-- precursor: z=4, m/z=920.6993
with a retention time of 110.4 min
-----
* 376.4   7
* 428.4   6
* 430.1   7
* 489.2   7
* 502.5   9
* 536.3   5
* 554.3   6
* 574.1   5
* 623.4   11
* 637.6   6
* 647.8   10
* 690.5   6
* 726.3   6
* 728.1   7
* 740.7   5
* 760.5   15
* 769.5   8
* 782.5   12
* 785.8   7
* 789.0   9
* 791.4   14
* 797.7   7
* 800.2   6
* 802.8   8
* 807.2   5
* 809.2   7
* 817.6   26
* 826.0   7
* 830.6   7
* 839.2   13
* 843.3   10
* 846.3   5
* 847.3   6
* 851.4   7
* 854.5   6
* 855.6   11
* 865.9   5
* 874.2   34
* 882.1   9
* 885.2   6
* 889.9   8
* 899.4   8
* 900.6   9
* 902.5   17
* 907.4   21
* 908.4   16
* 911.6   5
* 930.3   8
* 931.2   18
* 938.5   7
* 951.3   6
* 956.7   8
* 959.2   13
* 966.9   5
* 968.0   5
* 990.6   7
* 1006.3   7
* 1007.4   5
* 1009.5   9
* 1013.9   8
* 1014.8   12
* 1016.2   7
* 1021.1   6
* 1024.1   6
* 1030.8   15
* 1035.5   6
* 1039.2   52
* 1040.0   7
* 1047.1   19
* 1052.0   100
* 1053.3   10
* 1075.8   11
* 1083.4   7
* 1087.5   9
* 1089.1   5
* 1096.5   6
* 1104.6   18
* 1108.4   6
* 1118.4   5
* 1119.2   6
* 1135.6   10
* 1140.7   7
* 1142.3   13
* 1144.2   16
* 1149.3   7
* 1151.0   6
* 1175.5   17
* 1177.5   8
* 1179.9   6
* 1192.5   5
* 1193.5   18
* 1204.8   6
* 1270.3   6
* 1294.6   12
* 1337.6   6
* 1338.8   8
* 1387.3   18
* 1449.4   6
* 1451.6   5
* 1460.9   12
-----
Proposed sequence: (tmt)-C(cam)MTRPEPGISC(cam)DLIGC(cam)PLVC(cam)GAVFHSC(cam)K(tmt)
Assignment confidence: 99%
Not ruled out: -
Mods: a TMT 6/10/11-plex tag on the N-terminus, carbamidomethylation on C1, carbamidomethylation on C11, carbamidomethylation on C16, carbamidomethylation on C20, carbamidomethylation on C27 and a TMT 6/10/11-plex tag on K28 | Chemical formula: C150[13C]8H257N41[15N]2O45S6 | Calculated mass: 3678.7677 Da | Bond coverage: 14 of 27 | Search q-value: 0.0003 | From protein: F-box only protein 30 (FBXO30, Q8TB52) | Location: 18-45 | Protein's organism: Homo sapiens
Ions assigned:
- y1, 376.4
- y2, 536.3
- y3, 623.4
- y4, 760.5
- y5, 907.4
- y9, 1294.6
- y9(2+), 647.8
- y16(2+), 1024.1
- y22(2+), 1338.8
- b12(2+), 817.6
- b13(2+), 874.2
- b15(2+), 959.2
- b16(2+), 1039.2
- b17(2+), 1087.5
- b18(2+), 1144.2
- b19(2+), 1193.5
- b22(2+), 1337.6
- b23(2+), 1387.3
- b24(2+), 1460.9

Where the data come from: Species sampled: Homo sapiens. Experimental condition: fraction: 18. Proteins were digested with trypsin. The instrument in this experiment was Orbitrap Fusion Lumos; ions were fragmented by CID. Fragment m/z values are accurate only to about 0.5.